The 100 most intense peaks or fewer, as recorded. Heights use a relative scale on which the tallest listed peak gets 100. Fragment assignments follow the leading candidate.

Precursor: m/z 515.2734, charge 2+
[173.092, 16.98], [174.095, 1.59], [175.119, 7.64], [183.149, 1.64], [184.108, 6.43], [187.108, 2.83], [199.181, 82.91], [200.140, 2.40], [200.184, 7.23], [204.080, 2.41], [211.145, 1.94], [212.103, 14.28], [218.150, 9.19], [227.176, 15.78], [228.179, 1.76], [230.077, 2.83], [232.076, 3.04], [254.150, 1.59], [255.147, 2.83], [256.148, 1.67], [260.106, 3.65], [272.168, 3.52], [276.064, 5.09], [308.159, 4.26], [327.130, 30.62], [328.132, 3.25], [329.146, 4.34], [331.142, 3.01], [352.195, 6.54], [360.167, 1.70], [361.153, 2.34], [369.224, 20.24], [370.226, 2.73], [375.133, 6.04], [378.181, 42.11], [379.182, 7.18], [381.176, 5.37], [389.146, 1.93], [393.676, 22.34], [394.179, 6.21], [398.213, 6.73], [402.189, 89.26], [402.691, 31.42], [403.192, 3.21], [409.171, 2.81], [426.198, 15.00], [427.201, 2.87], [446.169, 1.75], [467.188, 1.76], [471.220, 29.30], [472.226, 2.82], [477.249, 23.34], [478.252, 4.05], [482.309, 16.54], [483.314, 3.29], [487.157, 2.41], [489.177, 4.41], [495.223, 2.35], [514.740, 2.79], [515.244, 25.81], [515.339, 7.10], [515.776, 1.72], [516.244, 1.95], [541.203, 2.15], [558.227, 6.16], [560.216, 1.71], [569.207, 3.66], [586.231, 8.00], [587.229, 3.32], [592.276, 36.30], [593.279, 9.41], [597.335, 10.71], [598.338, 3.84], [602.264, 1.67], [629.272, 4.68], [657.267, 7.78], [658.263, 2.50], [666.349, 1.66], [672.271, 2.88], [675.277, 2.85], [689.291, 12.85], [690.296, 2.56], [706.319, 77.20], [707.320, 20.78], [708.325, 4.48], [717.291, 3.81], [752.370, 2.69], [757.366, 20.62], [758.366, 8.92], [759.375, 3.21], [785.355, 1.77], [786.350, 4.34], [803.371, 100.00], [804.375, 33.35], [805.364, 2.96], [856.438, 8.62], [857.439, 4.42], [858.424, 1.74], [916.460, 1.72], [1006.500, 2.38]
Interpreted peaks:
218.15  y2
378.18  y3
477.25  y4
592.28  y5
706.32  y6
803.37  y7
402.19  y7 2+
916.46  y8
227.18  b2
200.14  y2-H2O
361.15  y3-NH3
689.29  y6-NH3
785.36  y7-H2O
786.35  y7-NH3
393.68  y7-NH3 2+
199.18  a2
183.15  int(LP-CO)
184.11  int(PN-CO)
204.08  int(C(cam)A-CO)
211.15  int(LP)
212.10  int(PN)
230.08  int(ND)
232.08  int(C(cam)A)
260.11  int(VC(cam))
327.13  int(PND)
329.15  int(NDV)
331.14  int(VC(cam)A)
375.13  int(DVC(cam))
426.20  int(PNDV)
446.17  int(DVC(cam)A)
489.18  int(NDVC(cam))
586.23  int(PNDVC(cam))
657.27  int(PNDVC(cam)A)
200.18  a2 isotope
228.18  b2 isotope
328.13  int(PND) isotope
379.18  y3 isotope
394.18  y7-NH3 2+ isotope
402.69  y7 2+ isotope
403.19  y7 2+ 2nd isotope
427.20  int(PNDV) isotope
478.25  y4 isotope
587.23  int(PNDVC(cam)) isotope
593.28  y5 isotope
690.30  y6-NH3 isotope
707.32  y6 isotope
708.33  y6 2nd isotope
804.38  y7 isotope
Plausible peptides:
#1 LLPNDVC(cam)AK [0.99]
Modified residues: carbamidomethylation on C7
Formula: C44H76N12O14S
Calculated monoisotopic mass: 1028.5325 Da
Intensity explained: 72%
Neutral mass: 1028.532 Da
Order not shown by the fragments: A8-K9

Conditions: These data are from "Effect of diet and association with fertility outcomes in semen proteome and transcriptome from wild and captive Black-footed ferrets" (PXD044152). Organism of origin: Mustela nigripes. Protease used: trypsin.